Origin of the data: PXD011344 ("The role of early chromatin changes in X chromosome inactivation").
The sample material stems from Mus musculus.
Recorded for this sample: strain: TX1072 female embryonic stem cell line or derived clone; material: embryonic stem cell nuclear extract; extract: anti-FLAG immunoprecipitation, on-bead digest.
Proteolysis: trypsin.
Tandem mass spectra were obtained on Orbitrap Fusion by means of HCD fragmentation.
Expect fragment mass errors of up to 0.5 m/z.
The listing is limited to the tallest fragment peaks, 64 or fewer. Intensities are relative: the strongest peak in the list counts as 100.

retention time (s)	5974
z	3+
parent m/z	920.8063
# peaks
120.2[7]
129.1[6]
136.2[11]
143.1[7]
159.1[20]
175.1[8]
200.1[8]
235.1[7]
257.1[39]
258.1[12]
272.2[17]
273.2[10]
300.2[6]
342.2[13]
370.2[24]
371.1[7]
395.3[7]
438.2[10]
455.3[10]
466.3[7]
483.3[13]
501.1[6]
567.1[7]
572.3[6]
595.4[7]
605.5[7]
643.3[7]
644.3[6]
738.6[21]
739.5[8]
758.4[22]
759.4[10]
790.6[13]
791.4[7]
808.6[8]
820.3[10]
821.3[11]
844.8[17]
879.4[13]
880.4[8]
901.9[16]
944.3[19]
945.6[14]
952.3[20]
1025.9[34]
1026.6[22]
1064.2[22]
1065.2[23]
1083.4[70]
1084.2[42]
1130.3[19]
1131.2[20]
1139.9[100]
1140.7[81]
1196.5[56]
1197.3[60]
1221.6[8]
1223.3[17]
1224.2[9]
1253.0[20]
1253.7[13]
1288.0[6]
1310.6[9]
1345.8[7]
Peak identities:
y_1 175.1
y_5 595.4
y_6 758.4
y_12(2+) 738.6
y_14(2+) 844.8
y_15(2+) 901.9
y_16(2+) 952.3
y_17(2+) 1025.9
y_19(2+) 1139.9
y_20(2+) 1196.5
y_21(2+) 1253.0
b_2 143.1
b_3 257.1
b_3(2+) 129.1
b_4 370.2
b_5 483.3
b_12(2+) 643.3
b_5-NH3 466.3
a_4 342.2
a_5 455.3
y_8 or b_17(2+) 944.3
y_18(2+) or b_19(2+) 1083.4
immonium F 120.2
immonium Y 136.2
b_4 iso1 371.1
y_6 iso1 759.4
Sequence: AANLLLDFTNPDRVYLADYGLSYR
Confidence: almost certain
PTMs: none
Molecular formula: C126H190N32O38
Monoisotopic mass: 2759.3919 Da
Mass error: +1.9 ppm
Intensity explained: 50%
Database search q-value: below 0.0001
Precursor neutral mass: 2759.397 Da
Residues whose order the peaks leave open: L6-D7, P11-D12, R13-D18, G20-Y23